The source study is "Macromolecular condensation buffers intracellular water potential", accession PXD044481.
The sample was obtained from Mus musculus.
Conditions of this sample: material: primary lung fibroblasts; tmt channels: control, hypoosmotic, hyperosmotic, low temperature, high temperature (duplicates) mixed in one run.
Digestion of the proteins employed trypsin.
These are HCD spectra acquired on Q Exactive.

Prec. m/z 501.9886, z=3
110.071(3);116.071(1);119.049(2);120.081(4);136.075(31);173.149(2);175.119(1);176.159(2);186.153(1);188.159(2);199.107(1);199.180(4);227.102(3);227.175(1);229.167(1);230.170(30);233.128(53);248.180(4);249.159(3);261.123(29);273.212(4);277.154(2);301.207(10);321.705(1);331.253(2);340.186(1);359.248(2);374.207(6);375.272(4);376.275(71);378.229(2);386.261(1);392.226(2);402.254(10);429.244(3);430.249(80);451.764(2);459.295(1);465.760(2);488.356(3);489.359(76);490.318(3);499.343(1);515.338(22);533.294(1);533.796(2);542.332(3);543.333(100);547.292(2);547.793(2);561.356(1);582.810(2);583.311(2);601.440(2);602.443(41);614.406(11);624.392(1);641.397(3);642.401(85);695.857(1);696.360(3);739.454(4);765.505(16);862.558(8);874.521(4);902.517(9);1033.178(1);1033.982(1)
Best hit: (tmt)-AELVPYLLK(tmt), probability 99%
Modified residues: a TMT 6/10/11-plex tag on the N-terminus and a TMT 6/10/11-plex tag on K9
Elemental formula: C67[13C]8H124N12[15N]2O17
Calculated mass: 1502.9478 Da
Precursor mass error: -2.5 ppm
Intensity explained: 90%
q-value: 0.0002
Peak identities: 376.275 is y1 +K(tmt) | 489.359 is y2 +L | 602.443 is y3 +L | 765.505 is y4 +Y | 862.558 is y5 +P | 301.207 is b1 +(tmt)-A | 430.249 is b2 +E | 543.333 is b3 +L | 642.401 is b4 +V | 739.454 is b5 +P | 902.517 is b6 +Y | 359.248 is y1-17 | 624.392 is b4-18 | 273.212 is a1 | 402.254 is a2 | 515.338 is a3 | 614.406 is a4 | 874.521 is a6 | 199.180 is int LL-28 | 227.175 is int LL | 233.128 is int PY-28 | 249.159 is int YL-28 | 261.123 is int PY | 277.154 is int YL | 374.207 is int PYL | 136.075 is immonium Y | 230.170 is cleaved tag